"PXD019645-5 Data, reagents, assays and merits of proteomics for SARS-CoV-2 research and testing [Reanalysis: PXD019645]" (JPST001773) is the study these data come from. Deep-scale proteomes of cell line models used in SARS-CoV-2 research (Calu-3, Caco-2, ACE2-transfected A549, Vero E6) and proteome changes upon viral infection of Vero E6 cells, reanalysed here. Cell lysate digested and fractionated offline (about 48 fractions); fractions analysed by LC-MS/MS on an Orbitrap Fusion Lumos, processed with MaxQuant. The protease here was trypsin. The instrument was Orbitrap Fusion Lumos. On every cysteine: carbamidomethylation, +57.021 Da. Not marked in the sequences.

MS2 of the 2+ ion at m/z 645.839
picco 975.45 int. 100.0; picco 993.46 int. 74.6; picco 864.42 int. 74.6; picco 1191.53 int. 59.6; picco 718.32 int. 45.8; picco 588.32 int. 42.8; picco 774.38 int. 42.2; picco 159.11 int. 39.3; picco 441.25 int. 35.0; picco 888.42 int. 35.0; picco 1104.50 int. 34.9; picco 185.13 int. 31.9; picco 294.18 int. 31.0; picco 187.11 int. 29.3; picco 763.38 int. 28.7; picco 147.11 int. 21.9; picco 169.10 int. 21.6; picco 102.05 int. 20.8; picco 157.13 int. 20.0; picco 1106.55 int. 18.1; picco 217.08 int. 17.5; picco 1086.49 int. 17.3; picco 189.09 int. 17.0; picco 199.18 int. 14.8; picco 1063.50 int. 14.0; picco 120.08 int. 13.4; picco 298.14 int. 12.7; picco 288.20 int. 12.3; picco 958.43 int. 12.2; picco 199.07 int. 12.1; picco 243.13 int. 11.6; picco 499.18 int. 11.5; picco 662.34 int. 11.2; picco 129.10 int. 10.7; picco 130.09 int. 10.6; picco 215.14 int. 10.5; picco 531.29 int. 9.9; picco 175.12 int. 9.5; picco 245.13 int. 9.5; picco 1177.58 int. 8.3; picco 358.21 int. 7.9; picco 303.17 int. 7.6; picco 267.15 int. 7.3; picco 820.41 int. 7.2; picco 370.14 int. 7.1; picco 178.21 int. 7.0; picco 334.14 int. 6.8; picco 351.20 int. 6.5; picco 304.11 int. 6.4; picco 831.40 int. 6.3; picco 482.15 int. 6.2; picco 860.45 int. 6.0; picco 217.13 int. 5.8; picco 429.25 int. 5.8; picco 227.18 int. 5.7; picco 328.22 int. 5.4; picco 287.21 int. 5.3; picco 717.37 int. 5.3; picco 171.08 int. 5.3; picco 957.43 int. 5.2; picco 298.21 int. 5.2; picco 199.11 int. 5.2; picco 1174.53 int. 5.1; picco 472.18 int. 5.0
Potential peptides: {"LAIETTMNEIR": "99%"}
PTMs: none | Formula: C54H95N15O19S | Theoretical neutral mass: 1289.6649 Da | Intensity explained: 35% | Bonds covered: 9 of 10
Fragment annotation:
  175.12 y1 +R
  288.20 y2 +I
  531.29 y4 +NE
  662.34 y5 +M
  763.38 y6 +T
  864.42 y7 +T
  993.46 y8 +E
  1106.55 y9 +I
  1177.58 y10 +A
  185.13 b2 +LA
  298.21 b3 +I
  975.45 y8-H2O
  157.13 a2
  102.05 imm E